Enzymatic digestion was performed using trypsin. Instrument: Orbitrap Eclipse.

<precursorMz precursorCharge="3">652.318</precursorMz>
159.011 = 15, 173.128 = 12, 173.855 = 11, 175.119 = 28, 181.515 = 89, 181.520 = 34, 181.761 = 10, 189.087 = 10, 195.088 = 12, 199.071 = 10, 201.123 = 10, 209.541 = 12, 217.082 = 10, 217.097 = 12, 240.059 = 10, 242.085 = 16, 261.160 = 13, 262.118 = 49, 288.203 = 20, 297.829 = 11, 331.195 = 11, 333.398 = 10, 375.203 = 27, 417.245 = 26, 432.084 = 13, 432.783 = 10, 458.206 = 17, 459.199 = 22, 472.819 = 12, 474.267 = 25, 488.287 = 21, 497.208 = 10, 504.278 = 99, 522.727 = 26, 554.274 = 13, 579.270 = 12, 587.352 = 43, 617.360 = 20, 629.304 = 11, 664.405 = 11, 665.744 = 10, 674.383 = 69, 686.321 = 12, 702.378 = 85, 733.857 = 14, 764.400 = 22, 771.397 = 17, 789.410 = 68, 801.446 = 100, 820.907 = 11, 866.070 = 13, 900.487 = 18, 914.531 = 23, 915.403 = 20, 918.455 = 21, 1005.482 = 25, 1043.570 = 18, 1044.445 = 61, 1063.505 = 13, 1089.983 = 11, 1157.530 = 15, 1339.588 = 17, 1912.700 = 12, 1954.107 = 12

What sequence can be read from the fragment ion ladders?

At charge 3+, a precursor m/z of 652.318 gives a neutral mass of 1953.932 Da.

y ladder, read from the C-terminal end, beginning with water plus a proton (19.018):
y1 175.119: +156.101 = R
y2 288.203: +113.084 = L/I
y3 417.245: +129.042 = E
y4 504.278: +87.033 = S
y5 617.360: +113.082 = L/I
y6 674.383: +57.023 = G
y7 789.410: +115.027 = D
y8 918.455: +129.045 = E
y9 1005.482: +87.027 = S
Step from the last y ion to MH+: 949.46 = an unread stretch

Series: b; read from: N-terminus; start: a proton (1.007):
b2 262.118: +261.111 = a gap (could be F + N, in either order)
b3 375.203: +113.085 = L/I
b4 488.287: +113.084 = L/I
b6 764.400: +276.113 = a gap (could be E + F, in either order)

b 764.400 plus y 1005.482 differs from the neutral mass plus two protons by 186.06 = a gap (could be W, or A + D, or E + G, in either order)

So far the sequence reads {261.111}LL{276.113}{186.06}SEDGLSELR, with masses in place of the unread parts. L = Leu or Ile.

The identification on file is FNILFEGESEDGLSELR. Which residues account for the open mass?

261.111 Da is FN, whose residues add up to 261.111.
276.113 Da is FE, whose residues add up to 276.111.
186.06 Da is GE, whose residues add up to 186.064.
Whole peptide: calculated 1953.932 Da, measured 1953.932.

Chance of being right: 0.99
Peak identities: 175.119 (y1); 288.203 (y2); 417.245 (y3); 504.278 (y4); 617.360 (y5); 674.383 (y6); 789.410 (y7); 918.455 (y8); 1005.482 (y9); 262.118 (b2); 375.203 (b3); 488.287 (b4); 764.400 (b6); 771.397 (y7-H2O)